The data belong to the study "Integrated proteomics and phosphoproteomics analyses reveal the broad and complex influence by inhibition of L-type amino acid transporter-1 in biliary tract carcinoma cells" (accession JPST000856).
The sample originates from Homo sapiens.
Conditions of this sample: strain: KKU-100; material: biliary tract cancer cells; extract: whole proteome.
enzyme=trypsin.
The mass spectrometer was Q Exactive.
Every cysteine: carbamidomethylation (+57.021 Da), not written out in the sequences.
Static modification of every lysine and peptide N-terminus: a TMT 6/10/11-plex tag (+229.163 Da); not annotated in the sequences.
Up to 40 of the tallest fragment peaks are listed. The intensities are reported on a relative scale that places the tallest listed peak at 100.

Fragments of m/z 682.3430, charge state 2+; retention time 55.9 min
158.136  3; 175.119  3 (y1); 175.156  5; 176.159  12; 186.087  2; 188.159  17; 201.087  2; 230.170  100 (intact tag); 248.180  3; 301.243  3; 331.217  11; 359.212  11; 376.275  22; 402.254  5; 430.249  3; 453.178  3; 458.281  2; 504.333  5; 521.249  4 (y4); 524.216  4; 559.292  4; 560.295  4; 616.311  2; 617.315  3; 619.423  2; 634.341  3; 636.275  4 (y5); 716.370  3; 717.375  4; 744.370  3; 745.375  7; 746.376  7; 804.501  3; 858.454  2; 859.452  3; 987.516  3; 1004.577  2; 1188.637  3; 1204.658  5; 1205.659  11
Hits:
  LQAAN[Deamidated]DSVCR (confidence 0.40)
  anything else (confidence 0.60)
Precursor neutral mass: 1362.671 Da